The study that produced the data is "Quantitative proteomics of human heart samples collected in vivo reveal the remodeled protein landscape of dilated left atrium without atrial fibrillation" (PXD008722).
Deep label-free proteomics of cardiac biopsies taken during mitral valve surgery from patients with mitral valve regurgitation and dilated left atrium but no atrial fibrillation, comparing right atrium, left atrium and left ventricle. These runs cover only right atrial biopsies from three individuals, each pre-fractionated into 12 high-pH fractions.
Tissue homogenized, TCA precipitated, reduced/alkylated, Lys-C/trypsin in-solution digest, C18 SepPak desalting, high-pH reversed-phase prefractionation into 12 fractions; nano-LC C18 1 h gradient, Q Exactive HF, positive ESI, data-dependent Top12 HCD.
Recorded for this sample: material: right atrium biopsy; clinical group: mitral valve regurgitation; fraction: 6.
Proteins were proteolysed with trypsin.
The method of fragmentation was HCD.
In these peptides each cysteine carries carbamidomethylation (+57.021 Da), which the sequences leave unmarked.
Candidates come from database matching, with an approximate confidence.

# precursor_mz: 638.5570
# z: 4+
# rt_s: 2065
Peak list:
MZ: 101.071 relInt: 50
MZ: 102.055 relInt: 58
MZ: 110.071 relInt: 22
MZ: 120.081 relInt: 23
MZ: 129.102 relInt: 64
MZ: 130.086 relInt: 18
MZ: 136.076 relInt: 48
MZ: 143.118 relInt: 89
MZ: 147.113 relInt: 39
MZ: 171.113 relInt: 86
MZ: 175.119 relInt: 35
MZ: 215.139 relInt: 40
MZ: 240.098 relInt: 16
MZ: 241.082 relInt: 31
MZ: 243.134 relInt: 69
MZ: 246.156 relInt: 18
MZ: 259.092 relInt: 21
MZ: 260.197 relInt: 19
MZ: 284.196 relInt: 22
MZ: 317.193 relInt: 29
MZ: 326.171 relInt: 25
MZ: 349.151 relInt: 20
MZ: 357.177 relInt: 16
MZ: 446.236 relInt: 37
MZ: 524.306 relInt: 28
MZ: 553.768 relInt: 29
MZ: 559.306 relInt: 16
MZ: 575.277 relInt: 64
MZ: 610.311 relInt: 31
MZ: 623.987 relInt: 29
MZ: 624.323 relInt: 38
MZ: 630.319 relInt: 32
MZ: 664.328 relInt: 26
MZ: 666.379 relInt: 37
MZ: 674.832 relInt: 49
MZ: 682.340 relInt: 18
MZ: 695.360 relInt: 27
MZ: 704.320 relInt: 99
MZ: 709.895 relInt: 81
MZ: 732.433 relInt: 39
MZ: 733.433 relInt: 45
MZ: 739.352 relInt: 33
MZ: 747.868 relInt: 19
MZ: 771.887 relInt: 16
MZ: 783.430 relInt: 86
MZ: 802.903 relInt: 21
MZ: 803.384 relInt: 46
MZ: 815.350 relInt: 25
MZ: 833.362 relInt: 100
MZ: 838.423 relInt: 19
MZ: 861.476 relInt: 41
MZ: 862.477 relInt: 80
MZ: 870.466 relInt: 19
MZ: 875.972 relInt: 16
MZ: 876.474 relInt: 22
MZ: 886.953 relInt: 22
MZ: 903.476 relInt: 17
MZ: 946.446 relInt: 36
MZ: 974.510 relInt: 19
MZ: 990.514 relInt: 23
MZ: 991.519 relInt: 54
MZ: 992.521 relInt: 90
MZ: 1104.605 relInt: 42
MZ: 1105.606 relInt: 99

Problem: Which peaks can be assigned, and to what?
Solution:
101.071  imm Q
102.055  imm E
129.102  b(2)(2+)
175.119  y(1)
246.156  y(2)
317.193  y(3)
446.236  y(4)
553.768  b(9)(2+)
575.277  y(5)
610.311  b(10)(2+)
674.832  b(11)(2+)
704.320  y(6)
739.352  b(12)(2+)
803.384  b(13)(2+)
815.350  y(7)-H2O
833.362  y(7)
946.446  y(8)

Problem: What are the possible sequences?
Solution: KKM(+15.99)AQQM(+15.99)LDLEEQLEEEEAAR
Estimated confidence: confident, 99%